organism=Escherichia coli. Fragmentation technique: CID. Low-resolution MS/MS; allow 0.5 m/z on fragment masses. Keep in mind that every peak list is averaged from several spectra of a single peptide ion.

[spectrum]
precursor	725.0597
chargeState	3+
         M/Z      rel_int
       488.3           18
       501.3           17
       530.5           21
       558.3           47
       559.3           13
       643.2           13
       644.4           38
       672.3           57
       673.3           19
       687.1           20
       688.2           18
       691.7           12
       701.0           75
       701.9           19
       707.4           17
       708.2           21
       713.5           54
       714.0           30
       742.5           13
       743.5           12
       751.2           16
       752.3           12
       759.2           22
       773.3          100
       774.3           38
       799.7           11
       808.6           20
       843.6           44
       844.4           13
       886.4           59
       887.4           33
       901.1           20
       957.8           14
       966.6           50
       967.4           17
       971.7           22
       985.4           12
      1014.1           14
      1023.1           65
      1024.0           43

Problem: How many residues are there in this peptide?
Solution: Peptide length = 21 residues.

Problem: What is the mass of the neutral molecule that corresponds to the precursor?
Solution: That works out to 2172.157 Da: (m/z − 1.00728) × 3.

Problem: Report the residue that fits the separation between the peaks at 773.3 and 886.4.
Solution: Observed 113.1, residue mass 113.1, matched to leucine or isoleucine (L/I).

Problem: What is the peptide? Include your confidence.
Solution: KLMDSIAKGDEVLTNGGLVGR (prob. 99%)

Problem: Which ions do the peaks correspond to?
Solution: y(5) (501.3), y(6) (558.3), y(7) (672.3), y(8) (773.3), y(9) (886.4), y(10) (985.4), y(17)²⁺ (843.6), y(18)²⁺ (901.1), y(19)²⁺ (966.6), y(20)²⁺ (1023.1), b(4) (488.3), b(7) (759.2), b(10)²⁺ (530.5), b(12)²⁺ (644.4), b(13)²⁺ (701.0), b(14)²⁺ (751.2), b(15)²⁺ (808.6), b(19)²⁺ (971.7), y(20)-H2O²⁺ (1014.1), b(14)-H2O²⁺ (742.5), y(6) isotope (559.3), y(7) isotope (673.3), y(8) isotope (774.3)

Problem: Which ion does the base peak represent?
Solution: At m/z 773.3: y(8), corresponding to the last 8 residues (TNGGLVGR), charge 1+.